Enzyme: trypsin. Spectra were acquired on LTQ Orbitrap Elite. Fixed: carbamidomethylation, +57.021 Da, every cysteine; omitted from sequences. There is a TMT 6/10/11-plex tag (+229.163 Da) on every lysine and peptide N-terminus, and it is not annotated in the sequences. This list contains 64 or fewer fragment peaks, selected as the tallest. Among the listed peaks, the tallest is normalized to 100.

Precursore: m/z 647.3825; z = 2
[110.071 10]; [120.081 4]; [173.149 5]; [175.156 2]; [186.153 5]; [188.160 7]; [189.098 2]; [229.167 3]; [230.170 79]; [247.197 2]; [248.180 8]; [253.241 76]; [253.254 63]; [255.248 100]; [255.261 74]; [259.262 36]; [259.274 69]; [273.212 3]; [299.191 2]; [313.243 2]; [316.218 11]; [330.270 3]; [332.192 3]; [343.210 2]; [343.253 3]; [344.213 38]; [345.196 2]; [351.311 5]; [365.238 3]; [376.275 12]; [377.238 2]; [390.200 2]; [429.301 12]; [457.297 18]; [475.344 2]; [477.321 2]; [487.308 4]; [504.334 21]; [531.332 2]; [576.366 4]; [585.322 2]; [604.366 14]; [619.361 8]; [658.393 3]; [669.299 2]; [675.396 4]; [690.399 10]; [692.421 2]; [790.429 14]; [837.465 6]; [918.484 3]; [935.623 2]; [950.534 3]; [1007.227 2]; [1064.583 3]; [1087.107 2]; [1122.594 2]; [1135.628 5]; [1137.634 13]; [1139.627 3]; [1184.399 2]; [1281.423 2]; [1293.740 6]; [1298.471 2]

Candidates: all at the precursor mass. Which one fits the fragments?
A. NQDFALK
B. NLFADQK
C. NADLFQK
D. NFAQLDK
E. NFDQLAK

B = NLFADQK. A count of matched b and y ions gives 4 for A, 11 for B, 6 for C, 4 for D and 4 for E.

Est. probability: 0.99
Assignments: 120.08 immonium F | 230.17 tag ion | 316.22 a1 | 344.21 b1 | 376.28 y1 | 429.30 a2 | 457.30 b2 | 487.31 y2-NH3 | 504.33 y2 | 576.37 a3 | 604.37 b3 | 619.36 y3 | 675.40 b4 | 690.40 y4 | 790.43 b5 | 837.47 y5 | 918.48 b6